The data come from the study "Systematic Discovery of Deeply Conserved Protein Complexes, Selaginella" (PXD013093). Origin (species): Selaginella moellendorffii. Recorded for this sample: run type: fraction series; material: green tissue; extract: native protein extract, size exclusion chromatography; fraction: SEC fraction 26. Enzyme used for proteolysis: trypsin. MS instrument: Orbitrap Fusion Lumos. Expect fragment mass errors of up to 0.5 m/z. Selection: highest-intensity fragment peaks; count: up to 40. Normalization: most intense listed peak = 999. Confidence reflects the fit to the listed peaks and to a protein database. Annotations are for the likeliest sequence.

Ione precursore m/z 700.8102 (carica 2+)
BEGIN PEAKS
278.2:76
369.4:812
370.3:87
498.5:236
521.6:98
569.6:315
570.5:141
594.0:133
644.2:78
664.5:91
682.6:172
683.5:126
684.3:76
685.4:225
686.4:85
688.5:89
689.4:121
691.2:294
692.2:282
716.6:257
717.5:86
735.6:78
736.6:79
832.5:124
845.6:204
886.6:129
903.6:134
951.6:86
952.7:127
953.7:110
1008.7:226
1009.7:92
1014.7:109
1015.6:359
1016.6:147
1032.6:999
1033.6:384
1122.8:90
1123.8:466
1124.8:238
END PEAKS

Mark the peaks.
b2 (278.2) | y3 (369.4) | y3 isotope (370.3) | y4 (498.5) | y5 (569.6) | y5 isotope (570.5) | y10++ (644.2) | b5 (685.4) | b5 isotope (686.4) | y6 (716.6) | y6 isotope (717.5) | b6 (832.5) | y7 (845.6) | b7 (903.6) | y8 (1008.7) | y8 isotope (1009.7) | b8-NH3 (1015.6) | b8-NH3 isotope (1016.6) | b8 (1032.6) | b8 isotope (1033.6) | y9 (1123.8) | y9 isotope (1124.8)

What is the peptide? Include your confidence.
- NYDYEFAEPPR: near certain

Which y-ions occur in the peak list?
y3, y4, y5, y6, y7, y8, y9 and y10.